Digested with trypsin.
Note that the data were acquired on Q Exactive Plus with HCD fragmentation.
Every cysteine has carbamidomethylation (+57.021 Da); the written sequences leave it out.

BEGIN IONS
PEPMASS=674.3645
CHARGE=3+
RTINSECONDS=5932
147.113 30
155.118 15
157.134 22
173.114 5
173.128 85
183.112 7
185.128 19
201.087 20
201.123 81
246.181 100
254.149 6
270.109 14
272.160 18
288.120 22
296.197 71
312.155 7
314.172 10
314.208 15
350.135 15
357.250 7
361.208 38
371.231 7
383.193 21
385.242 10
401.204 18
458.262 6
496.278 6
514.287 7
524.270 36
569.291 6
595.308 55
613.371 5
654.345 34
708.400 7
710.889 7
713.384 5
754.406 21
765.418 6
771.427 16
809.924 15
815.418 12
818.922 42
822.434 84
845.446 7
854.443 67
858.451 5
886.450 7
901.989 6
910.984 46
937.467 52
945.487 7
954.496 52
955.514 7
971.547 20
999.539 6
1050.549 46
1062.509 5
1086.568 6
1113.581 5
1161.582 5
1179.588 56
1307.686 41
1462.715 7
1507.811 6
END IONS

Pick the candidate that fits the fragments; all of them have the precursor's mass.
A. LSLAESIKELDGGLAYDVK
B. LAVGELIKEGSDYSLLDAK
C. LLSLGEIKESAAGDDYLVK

Option A. Count of matched b and y ions: 25 for A, 4 for B and 5 for C.

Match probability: 99%
Peak annotations: 147.113 = y1+, 246.181 = y2+, 361.208 = y3+, 524.270 = y4+, 595.308 = y5+, 708.400 = y6+, 765.418 = y7+, 822.434 = y8+, 937.467 = y9+, 1050.549 = y10+, 1179.588 = y11+, 1307.686 = y12+, 654.345 = y12++, 710.889 = y13++, 1507.811 = y14+, 754.406 = y14++, 818.922 = y15++, 854.443 = y16++, 910.984 = y17++, 954.496 = y18++, 201.123 = b2+, 314.208 = b3+, 385.242 = b4+, 514.287 = b5+, 971.547 = b9+, 1161.582 = y11-H2O+, 809.924 = y15-H2O++, 845.446 = y16-H2O++, 901.989 = y17-H2O++, 945.487 = y18-H2O++, 183.112 = b2-H2O+, 296.197 = b3-H2O+, 496.278 = b5-H2O+, 173.128 = a2+, 357.250 = a4+, 157.134 = internal-LA-CO, 185.128 = internal-LA, 201.087 = internal-AE, 254.149 = internal-SLA-H2O, 270.109 = internal-AES-H2O, 272.160 = internal-SLA, 288.120 = internal-AES, 314.172 = internal-LAE, 350.135 = internal-AYD, 371.231 = internal-IKE, 401.204 = internal-SLAE, 458.262 = internal-ESIK